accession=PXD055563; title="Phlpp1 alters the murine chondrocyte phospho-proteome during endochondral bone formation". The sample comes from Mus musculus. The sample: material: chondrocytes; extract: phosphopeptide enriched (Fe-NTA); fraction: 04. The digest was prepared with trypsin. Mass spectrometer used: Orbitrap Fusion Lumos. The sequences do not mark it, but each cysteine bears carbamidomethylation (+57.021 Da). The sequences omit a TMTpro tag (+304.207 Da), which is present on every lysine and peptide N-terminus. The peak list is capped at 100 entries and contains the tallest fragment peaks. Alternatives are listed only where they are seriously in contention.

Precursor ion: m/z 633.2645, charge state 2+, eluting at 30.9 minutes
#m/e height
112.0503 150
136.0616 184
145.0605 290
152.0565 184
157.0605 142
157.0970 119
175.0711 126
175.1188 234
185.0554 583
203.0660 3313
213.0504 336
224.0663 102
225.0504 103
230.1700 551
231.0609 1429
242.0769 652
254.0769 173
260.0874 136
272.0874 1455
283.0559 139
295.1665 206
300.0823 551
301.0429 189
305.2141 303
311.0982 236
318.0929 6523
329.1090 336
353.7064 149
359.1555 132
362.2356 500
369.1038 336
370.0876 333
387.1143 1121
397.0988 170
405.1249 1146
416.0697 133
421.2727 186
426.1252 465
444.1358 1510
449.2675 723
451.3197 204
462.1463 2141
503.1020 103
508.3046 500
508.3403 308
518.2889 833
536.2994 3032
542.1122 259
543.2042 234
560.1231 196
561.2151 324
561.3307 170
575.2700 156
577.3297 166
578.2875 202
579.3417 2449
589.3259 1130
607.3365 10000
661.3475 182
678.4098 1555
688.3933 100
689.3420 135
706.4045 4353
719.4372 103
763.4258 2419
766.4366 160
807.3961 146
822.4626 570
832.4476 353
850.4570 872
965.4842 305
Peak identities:
301.04,y2
416.07,y3
503.10,y4
560.12,y5
362.24,b1
449.27,b2
536.30,b3
607.34,b4
706.40,b5
763.43,b6
850.46,b7
965.48,b8
203.07,y2-H3PO4
318.09,y3-H3PO4
405.12,y4-H3PO4
462.15,y5-H3PO4
542.11,y5-H2O
561.22,y6-H3PO4
518.29,b3-H2O
589.33,b4-H2O
688.39,b5-H2O
832.45,b7-H2O
421.27,a2
508.30,a3
579.34,a4
678.41,a5
822.46,a7
145.06,internal-GS
157.06,internal-SS-H2O
157.10,internal-VG
175.07,internal-SS
242.08,internal-GSD-H2O
260.09,internal-GSD
359.16,internal-VGSD
305.21,tag ion
Interpretation: GSSAVGSDS(ph)D, secure
Chemical formula: C40[13C]7H78N11[15N]2O25P
Calculated mass: 1264.5145 Da
Precursor mass error: -0.0 ppm
Matched intensity: 78%
Cleavages seen: 8 of 9
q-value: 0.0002
From protein: Integrator complex subunit 3 (Ints3, Q7TPD0)
Position in protein: 1032-1041
Protein's organism: Mus musculus
Order not fixed by the main ion series: S9-D10